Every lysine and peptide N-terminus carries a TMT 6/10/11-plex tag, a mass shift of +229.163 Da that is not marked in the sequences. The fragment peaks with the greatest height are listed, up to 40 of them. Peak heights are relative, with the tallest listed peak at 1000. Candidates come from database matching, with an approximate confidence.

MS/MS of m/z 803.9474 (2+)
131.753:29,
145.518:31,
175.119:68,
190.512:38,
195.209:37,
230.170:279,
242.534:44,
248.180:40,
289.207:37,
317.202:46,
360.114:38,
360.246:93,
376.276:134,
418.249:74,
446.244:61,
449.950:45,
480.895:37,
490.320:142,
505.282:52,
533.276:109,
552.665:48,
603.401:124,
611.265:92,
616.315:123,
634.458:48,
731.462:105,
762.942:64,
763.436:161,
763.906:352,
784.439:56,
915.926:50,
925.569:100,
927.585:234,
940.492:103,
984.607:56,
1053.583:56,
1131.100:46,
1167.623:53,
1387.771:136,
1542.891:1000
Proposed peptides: {"SESM[Oxidation]PVQLNK": "99%"}
Mass error: +0.0 ppm | Bond coverage: 8 of 9 | From protein: TBC1 domain family member 5 (TBC1D5, A0A8P0TEM5) | Organism: Canis lupus | Precursor neutral mass: 1605.880 Da
Marked peaks:
131.753:29 ?,
145.518:31 ?,
175.119:68 ?,
190.512:38 ?,
195.209:37 ?,
230.170:279 intact tag,
242.534:44 ?,
248.180:40 ?,
289.207:37 a1,
317.202:46 b1,
360.114:38 ?,
360.246:93 ?,
376.276:134 y1,
418.249:74 a2,
446.244:61 b2,
449.950:45 ?,
480.895:37 ?,
490.320:142 y2,
505.282:52 a3,
533.276:109 b3,
552.665:48 ?,
603.401:124 y3,
611.265:92 ?,
616.315:123 b4-CH4SO,
634.458:48 ?,
731.462:105 y4,
762.942:64 ?,
763.436:161 ?,
763.906:352 ?,
784.439:56 ?,
915.926:50 ?,
925.569:100 ?,
927.585:234 y6,
940.492:103 b7-CH4SO,
984.607:56 ?,
1053.583:56 b8-CH4SO,
1131.100:46 ?,
1167.623:53 b9-CH4SO,
1387.771:136 ?,
1542.891:1000 ?

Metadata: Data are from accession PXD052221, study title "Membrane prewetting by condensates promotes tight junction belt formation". This sample is of Canis lupus familiaris origin. enzyme=trypsin. Acquisition instrument: Orbitrap Fusion Lumos.